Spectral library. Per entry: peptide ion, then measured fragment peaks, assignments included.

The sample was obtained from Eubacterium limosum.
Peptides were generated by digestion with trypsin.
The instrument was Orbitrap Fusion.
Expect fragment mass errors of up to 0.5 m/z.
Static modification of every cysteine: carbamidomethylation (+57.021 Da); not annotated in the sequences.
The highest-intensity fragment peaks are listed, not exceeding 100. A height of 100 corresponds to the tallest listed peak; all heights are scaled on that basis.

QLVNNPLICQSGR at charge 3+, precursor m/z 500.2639
232.1  2
304.3  6
319.3  5 = y(3)+
324.7  2
333.8  14 = b(6)++
334.7  1
360.7  10 = y(6)++
361.3  4
367.8  2
376.2  6
376.9  3
381.6  4
390.3  21 = b(7)++
403.5  2
408.3  2
435.2  1
435.8  1
438.1  5
439.0  2
446.8  20 = b(8)++
447.5  17
448.5  2
451.1  1
459.3  2
464.2  2
465.1  100
465.7  21 = y(8)++
469.2  2
473.5  7
474.4  1
478.7  3
479.3  1
481.2  2
482.9  1
486.2  3
488.8  9
489.5  2
491.0  4
491.8  3
492.4  1
494.0  7
513.6  1
524.4  1
527.0  4 = b(9)++
551.6  1
569.4  3 = b(5)+
570.4  1 = b(5)+ isotope
571.7  2
579.7  1
590.7  4
607.3  25 = y(5)+
608.3  5 = y(5)+ isotope
609.4  2
625.9  1
629.6  1
634.7  3
649.7  1
666.4  2
720.4  22 = y(6)+
721.4  6 = y(6)+ isotope
722.4  2
739.3  1
761.5  2
779.6  8 = b(7)+
780.4  3 = b(7)+ isotope
781.5  2
875.6  1
892.5  3 = b(8)+
893.7  2 = b(8)+ isotope
Match confidence: confident, 99%